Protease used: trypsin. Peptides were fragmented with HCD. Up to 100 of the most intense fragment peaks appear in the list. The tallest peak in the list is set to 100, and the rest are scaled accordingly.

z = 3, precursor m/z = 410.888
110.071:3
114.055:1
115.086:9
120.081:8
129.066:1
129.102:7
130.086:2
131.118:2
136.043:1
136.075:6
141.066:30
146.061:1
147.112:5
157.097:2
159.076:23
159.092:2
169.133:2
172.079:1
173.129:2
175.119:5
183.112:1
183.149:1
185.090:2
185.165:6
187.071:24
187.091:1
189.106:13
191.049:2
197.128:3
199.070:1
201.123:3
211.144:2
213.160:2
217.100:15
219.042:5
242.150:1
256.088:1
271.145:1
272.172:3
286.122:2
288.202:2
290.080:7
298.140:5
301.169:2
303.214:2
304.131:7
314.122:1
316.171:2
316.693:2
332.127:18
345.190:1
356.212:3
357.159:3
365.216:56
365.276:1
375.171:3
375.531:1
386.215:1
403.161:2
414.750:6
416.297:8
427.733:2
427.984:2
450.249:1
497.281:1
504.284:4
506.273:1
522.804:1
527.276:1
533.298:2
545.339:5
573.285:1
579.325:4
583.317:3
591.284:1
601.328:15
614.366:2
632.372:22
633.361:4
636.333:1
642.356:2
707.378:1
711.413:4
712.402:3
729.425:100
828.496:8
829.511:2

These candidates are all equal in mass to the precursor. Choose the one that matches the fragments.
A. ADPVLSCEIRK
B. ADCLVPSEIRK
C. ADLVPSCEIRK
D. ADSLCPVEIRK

Answer: B (ADCLVPSEIRK). Tally of matched b and y ions: 7 for A, 13 for B, 7 for C and 6 for D.

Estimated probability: 99%
Interpreted peaks: 729.425 y6; 365.216 y6 2+; 187.071 b2; 159.076 a2; 632.372 y5; 332.127 int. DCL; 217.100 int. CL; 189.106 int. CL-CO; 416.297 y3; 828.496 y7; 290.080 b3; 129.102 y1-H2O; 185.165 int. LV-CO; 414.750 y7 2+; 219.042 int. DC; 147.112 y1; 545.339 y4; 711.413 y6-H2O; 712.402 y6-NH3; 197.128 int. VP; 583.317 int. PSEIR; 356.212 y6-H2O 2+; 375.171 a4; 303.214 y2; 130.086 y1-NH3; 403.161 b4; 191.049 int. DC-CO; 185.090 int. PS; 157.097 int. PS-CO; 614.366 y5-H2O; 316.693 y5 2+; 213.160 int. LV; 169.133 int. VP-CO; 316.171 int. CLV